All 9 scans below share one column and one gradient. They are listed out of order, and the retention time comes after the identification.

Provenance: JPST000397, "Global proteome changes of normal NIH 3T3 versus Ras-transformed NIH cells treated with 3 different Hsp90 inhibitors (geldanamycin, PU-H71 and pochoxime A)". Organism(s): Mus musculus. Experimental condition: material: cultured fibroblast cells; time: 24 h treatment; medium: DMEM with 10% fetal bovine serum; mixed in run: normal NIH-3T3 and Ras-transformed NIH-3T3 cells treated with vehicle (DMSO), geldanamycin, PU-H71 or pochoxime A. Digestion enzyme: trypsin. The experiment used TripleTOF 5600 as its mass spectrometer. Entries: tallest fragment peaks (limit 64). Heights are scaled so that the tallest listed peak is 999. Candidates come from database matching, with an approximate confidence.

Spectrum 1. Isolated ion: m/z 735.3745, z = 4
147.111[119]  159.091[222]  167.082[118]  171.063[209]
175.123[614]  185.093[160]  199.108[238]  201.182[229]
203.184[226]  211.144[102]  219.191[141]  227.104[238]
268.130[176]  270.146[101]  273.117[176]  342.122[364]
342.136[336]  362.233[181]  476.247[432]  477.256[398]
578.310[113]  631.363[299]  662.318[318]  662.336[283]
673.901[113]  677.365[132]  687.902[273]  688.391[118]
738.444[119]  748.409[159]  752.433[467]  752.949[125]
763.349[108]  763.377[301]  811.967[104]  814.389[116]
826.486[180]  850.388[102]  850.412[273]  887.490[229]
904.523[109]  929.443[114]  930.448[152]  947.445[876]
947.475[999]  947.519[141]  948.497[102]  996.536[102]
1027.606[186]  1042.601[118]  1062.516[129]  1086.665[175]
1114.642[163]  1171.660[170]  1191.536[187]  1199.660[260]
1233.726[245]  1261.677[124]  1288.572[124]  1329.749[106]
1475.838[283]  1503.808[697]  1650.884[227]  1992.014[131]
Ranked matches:
1. (itraq8)-GDTVARPLFLEFPEDPSTWSVDR	0.99
Annotated peaks: 947.445 (y8) | 752.433 (b11^2+) | 476.247 (y4) | 477.256 (b2) | 662.318 (y5) | 763.377 (y6) | 631.363 (b9^2+) | 687.902 (b10^2+) | 850.412 (y7) | 887.490 (b6-17) | 1650.884 (b12) | 159.091 (W immonium) | 1191.536 (y10) | 362.233 (b1) | 273.117 (y2-17) | 1114.642 (b8) | 185.093 (PS internal) | 748.409 (b5) | 930.448 (y8-17) | 677.365 (b4) | 1992.014 (b15) | 1288.572 (y11) | 167.082 (PS-18 internal) | 929.443 (y8-18) | 578.310 (b3) | 904.523 (b6) | 211.144 (PL internal) | 996.536 (b15^2+)
RT: 47.8 min

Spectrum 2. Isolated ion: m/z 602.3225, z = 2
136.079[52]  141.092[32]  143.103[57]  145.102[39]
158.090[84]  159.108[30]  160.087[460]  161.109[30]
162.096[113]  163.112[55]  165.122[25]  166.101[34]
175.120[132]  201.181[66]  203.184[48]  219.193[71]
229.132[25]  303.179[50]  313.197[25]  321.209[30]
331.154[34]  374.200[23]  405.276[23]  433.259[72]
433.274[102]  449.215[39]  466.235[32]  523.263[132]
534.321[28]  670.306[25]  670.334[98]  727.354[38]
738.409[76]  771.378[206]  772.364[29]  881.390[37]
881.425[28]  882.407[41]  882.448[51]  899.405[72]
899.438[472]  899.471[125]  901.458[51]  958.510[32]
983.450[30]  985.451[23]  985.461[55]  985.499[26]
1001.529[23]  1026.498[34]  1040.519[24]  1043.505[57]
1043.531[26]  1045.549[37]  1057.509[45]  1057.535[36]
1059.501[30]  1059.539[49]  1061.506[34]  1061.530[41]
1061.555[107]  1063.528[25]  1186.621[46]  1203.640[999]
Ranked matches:
1. (itraq8)-QTFGYGAR	0.99
Annotated peaks: 1203.640 (precursor) | 771.378 (y7) | 523.263 (y5) | 175.120 (y1) | 433.274 (b1) | 670.334 (y6) | 158.090 (y1-17) | 738.409 (b4) | 303.179 (y3) | 449.215 (y4-17) | 466.235 (y4) | 958.510 (b6) | 534.321 (b2) | 229.132 (y2-17) | 405.276 (a1)
RT: 16.7 min

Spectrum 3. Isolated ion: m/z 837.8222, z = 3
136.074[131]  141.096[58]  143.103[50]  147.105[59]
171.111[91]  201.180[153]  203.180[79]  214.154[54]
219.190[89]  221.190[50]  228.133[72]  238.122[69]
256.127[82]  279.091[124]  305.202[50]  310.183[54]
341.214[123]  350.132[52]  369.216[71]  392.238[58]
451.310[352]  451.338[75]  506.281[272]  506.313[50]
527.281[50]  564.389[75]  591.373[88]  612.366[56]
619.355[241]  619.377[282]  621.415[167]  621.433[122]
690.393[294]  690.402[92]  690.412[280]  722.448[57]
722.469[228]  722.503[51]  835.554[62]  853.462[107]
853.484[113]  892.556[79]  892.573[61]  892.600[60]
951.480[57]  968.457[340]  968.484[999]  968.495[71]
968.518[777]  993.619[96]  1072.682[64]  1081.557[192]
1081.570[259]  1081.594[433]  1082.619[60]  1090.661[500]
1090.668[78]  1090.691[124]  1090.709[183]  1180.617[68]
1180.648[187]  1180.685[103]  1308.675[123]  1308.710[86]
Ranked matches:
1. (itraq8)-SNLAYDIVQLPTGLTGIK(itraq8)	0.99
Annotated peaks: 1081.594 (b7) | 451.310 (y1) | 619.377 (b3) | 690.412 (b4) | 506.281 (b2) | 722.469 (y4) | 1180.648 (b8) | 621.415 (y3) | 136.074 (Y immonium) | 853.462 (b5) | 993.619 (y7) | 591.373 (a3) | 1308.710 (b9) | 256.127 (PTG internal) | 1090.668 (y8) | 968.495 (b6) | 1072.682 (y8-18) | 835.554 (y5) | 892.573 (y6) | 392.238 (b1) | 951.480 (b6-17) | 350.132 (AYD internal) | 527.281 (PTGLTG internal)
RT: 49.8 min

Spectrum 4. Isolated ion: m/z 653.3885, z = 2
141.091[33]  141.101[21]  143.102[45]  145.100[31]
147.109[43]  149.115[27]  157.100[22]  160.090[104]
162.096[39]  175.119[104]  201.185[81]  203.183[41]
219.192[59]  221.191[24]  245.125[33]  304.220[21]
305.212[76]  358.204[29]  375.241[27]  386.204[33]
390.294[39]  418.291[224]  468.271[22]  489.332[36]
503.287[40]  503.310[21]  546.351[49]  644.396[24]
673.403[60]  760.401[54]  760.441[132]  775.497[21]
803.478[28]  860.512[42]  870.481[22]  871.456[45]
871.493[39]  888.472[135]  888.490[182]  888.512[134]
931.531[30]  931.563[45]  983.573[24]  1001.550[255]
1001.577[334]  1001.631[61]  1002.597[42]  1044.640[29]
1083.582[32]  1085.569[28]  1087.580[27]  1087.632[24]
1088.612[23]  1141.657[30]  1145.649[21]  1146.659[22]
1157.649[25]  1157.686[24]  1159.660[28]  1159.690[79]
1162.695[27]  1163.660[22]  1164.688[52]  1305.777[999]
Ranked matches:
1. (itraq8)-IQSGLGALSR	0.99
Annotated peaks: 1305.777 (precursor) | 418.291 (b1) | 888.490 (y9) | 760.441 (y8) | 175.119 (y1) | 305.212 (intact tag) | 673.403 (y7) | 546.351 (b2) | 931.563 (b7) | 871.456 (y9-17) | 860.512 (b6) | 503.287 (y5) | 386.204 (QSGL internal) | 245.125 (y2-17) | 358.204 (y3-17) | 1044.640 (b8) | 803.478 (b5) | 375.241 (y3) | 644.396 (precursor-18^2+) | 870.481 (y9-18) | 775.497 (a5)
RT: 30.0 min

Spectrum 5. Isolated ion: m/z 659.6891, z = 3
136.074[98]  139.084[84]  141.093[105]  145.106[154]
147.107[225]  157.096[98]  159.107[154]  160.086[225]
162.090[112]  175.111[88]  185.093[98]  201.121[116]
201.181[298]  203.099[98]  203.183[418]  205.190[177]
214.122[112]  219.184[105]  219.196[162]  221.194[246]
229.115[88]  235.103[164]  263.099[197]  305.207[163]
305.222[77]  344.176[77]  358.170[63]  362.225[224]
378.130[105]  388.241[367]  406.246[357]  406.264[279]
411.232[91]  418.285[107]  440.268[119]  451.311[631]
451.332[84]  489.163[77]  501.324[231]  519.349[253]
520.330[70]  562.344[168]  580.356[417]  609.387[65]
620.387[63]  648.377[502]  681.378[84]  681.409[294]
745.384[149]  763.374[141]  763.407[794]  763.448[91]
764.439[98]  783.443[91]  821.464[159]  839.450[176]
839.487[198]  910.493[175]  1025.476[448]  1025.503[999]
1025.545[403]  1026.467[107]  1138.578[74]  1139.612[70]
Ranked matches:
1. (itraq8)-TLEDFDLGTTEK(itraq8)	0.99
Annotated peaks: 1025.503 (b6) | 763.407 (b4) | 451.311 (y1) | 648.377 (b3) | 580.356 (y2) | 681.409 (y3) | 406.264 (b1) | 519.349 (b2) | 501.324 (b2-18) | 839.487 (y5) | 263.099 (DF internal) | 910.493 (b5) | 562.344 (y2-18) | 821.464 (y5-18) | 745.384 (b4-18) | 201.121 (DL-28 internal) | 378.130 (DFD internal) | 764.439 (y4-18) | 411.232 (y5-18^2+) | 229.115 (DL internal) | 1138.578 (b7) | 620.387 (a3)
RT: 35.5 min

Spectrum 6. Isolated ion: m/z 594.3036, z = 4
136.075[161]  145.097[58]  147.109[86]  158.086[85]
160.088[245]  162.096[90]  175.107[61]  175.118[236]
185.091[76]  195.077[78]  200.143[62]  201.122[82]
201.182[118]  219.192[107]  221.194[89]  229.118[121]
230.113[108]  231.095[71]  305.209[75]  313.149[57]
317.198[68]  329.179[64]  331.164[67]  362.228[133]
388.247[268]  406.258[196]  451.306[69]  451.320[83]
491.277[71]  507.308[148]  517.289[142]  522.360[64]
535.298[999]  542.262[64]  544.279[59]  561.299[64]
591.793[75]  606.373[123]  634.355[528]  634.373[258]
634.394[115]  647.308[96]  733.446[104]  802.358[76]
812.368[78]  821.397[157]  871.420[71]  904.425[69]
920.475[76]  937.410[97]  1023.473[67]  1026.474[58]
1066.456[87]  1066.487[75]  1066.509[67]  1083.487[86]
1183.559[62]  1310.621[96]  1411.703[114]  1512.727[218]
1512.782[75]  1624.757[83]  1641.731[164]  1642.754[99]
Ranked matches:
1. (itraq8)-TEVVETTQVYTEEETRR	0.99
Annotated peaks: 535.298 (b2) | 634.373 (b3) | 175.118 (y1) | 1512.727 (y12) | 406.258 (b1) | 136.075 (Y immonium) | 821.397 (y13^2+) | 507.308 (a2) | 517.289 (b2-18) | 606.373 (a3) | 229.118 (EV internal) | 1411.703 (y11) | 230.113 (TQ internal) | 733.446 (b4) | 1310.621 (y10) | 647.308 (y10-17^2+) | 1083.487 (y8) | 1624.757 (y13-17) | 201.122 (EV-28 internal) | 920.475 (y15^2+) | 802.358 (y6-17) | 591.793 (y9^2+) | 1066.487 (y8-17) | 331.164 (TTQ internal) | 542.262 (y8^2+) | 544.279 (y4-17)
RT: 29.6 min

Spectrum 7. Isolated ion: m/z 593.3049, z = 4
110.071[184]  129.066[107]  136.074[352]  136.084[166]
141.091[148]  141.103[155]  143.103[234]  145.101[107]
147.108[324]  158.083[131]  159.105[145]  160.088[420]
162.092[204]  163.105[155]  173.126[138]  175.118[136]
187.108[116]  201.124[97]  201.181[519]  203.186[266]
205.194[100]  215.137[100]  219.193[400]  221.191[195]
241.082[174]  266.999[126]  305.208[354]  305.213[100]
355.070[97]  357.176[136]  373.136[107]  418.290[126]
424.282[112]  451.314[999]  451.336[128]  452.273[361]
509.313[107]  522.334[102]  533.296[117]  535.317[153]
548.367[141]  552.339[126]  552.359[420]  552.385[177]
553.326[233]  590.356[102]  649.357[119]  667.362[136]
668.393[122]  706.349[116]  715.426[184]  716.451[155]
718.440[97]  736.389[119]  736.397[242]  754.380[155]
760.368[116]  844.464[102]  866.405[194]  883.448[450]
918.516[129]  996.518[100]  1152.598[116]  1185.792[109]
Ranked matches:
1. (itraq8)-FTNSELSSLNEEYTK(itraq8)	0.99
Annotated peaks: 451.314 (y1) | 883.448 (b5) | 552.359 (y2) | 452.273 (b1) | 305.208 (intact tag) | 136.074 (Y immonium) | 736.397 (b4-18) | 553.326 (b2) | 866.405 (b5-17) | 715.426 (y3) | 535.317 (b2-18) | 357.176 (LNE internal) | 667.362 (b3) | 649.357 (b3-18) | 1152.598 (b8-18) | 424.282 (a1) | 844.464 (y4) | 996.518 (b6)
RT: 35.6 min

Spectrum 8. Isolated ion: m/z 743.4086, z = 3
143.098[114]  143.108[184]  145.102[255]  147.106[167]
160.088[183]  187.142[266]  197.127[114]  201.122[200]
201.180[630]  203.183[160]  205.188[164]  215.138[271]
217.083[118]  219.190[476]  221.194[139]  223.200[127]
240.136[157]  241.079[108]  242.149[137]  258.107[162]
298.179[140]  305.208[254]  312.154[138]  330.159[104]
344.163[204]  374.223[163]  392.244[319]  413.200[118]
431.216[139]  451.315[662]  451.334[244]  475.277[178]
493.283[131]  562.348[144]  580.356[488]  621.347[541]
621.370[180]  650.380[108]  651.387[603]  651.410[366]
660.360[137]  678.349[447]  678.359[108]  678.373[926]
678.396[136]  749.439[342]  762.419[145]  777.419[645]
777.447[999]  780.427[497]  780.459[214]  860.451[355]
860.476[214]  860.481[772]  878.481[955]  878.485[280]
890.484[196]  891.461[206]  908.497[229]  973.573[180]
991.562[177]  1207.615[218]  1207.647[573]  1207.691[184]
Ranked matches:
1. (itraq8)-STQGVTLTDLQEAEK(itraq8)	0.99
Annotated peaks: 777.447 (b5) | 678.373 (b4) | 451.315 (y1) | 651.387 (y3) | 1207.647 (b9) | 621.347 (b3) | 780.427 (y4) | 580.356 (y2) | 749.439 (a5) | 392.244 (b1) | 878.485 (b6) | 215.138 (TL internal) | 187.142 (TL-28 internal) | 305.208 (intact tag) | 908.497 (y5) | 860.476 (b6-18) | 891.461 (y5-17) | 201.122 (VT internal) | 890.484 (y5-18) | 973.573 (b7-18) | 475.277 (b2-18) | 991.562 (b7) | 258.107 (QE internal) | 762.419 (y4-18) | 562.348 (y2-18) | 242.149 (LQ internal) | 660.360 (b4-18) | 493.283 (b2) | 217.083 (TD internal) | 197.127 (TL-18 internal)
RT: 30.6 min

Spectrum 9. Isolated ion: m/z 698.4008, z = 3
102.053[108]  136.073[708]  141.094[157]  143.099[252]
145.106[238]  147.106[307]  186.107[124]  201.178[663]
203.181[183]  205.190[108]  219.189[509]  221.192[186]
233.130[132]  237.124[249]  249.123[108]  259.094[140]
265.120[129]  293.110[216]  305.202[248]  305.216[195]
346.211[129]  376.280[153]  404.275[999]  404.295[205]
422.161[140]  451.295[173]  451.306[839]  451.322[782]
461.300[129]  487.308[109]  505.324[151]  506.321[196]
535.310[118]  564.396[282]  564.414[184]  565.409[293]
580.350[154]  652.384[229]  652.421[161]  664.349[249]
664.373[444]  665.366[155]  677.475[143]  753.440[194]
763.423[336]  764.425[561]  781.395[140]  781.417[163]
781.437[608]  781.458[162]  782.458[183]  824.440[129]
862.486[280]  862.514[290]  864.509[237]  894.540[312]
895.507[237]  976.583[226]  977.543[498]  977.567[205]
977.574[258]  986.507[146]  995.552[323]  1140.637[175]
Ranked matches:
1. (itraq8)-VTFELTYEELLK(itraq8)	0.99
Annotated peaks: 404.275 (b1) | 451.322 (y1) | 136.073 (Y immonium) | 781.437 (b4) | 763.423 (b4-18) | 995.552 (b6) | 894.540 (b5) | 564.396 (y2) | 652.384 (b3) | 977.567 (b6-18) | 753.440 (a4) | 1140.637 (b7-18) | 376.280 (a1) | 505.324 (b2) | 677.475 (y3) | 487.308 (b2-18) | 102.053 (E immonium)
RT: 48.2 min